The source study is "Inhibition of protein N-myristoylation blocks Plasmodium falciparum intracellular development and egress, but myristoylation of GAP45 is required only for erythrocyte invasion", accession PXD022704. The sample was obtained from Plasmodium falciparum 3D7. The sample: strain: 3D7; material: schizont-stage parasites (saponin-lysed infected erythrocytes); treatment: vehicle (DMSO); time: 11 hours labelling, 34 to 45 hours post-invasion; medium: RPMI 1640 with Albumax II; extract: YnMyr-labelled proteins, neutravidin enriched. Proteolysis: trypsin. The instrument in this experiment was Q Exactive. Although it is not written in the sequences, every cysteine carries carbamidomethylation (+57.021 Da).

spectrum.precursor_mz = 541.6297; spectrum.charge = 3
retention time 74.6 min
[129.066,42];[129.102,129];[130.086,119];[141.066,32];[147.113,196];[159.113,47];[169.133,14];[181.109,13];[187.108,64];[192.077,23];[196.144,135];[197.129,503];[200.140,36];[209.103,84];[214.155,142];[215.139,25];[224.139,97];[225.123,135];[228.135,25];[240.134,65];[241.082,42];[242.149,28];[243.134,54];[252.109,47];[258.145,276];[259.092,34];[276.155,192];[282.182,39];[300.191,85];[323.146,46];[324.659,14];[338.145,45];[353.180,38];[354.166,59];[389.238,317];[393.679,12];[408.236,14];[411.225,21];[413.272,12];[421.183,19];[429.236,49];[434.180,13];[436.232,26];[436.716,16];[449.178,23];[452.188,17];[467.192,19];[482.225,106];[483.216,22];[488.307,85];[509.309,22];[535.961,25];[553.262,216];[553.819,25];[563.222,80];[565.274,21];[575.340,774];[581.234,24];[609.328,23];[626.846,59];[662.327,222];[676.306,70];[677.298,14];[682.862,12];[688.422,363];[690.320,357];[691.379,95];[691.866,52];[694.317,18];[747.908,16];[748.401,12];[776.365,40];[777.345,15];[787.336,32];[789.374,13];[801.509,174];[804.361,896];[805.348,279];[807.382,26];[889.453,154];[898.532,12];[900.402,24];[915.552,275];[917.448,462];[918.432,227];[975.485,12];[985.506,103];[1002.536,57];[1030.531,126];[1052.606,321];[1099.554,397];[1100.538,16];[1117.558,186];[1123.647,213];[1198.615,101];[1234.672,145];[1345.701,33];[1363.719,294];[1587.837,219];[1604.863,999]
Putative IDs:
  QLEEAHNLISVLEK (secure, 99%)
Modified residues: none; Molecular formula: C71H119N19O24; Calculated monoisotopic mass: 1621.8675 Da; Error: -0.2 ppm; Species: Plasmodium falciparum; Order not shown by the fragments: none
Peak annotations:
* 129.10 = y1-H2O
* 130.09 = y1-NH3
* 147.11 = y1
* 159.11 = internal-SV-CO
* 181.11 = internal-AH-CO
* 187.11 = internal-SV
* 200.14 = internal-NL-CO
* 209.10 = internal-AH
* 214.16 = a2
* 215.14 = internal-LE-CO
* 224.14 = b2-H2O
* 225.12 = b2-NH3
* 228.14 = internal-NL
* 241.08 = internal-EE-H2O
* 242.15 = b2
* 243.13 = internal-LE
* 252.11 = internal-HN
* 258.15 = y2-H2O
* 259.09 = internal-EE
* 276.16 = y2
* 282.18 = internal-ISV-H2O
* 300.19 = internal-ISV
* 323.15 = internal-AHN
* 338.15 = internal-EAH
* 353.18 = b3-H2O
* 354.17 = b3-NH3
* 389.24 = y3
* 413.27 = internal-LISV
* 429.24 = internal-SVLE
* 436.23 = internal-AHNL
* 452.19 = internal-EAHN
* 482.23 = b4-H2O
* 488.31 = y4
* 553.26 = b5-H2O
* 553.82 = y10-NH3^2
* 575.34 = y5
* 626.85 = y11^2
* 682.86 = y12-NH3^2
* 688.42 = y6
* 690.32 = b6-H2O
* 747.91 = y13^2
* 801.51 = y7
* 804.36 = b7-H2O
* 805.35 = b7-NH3
* 915.55 = y8
* 917.45 = b8-H2O
* 918.43 = b8-NH3
* 1030.53 = b9-H2O
* 1052.61 = y9
* 1117.56 = b10-H2O
* 1123.65 = y10
* 1234.67 = y11-H2O
* 1363.72 = y12-H2O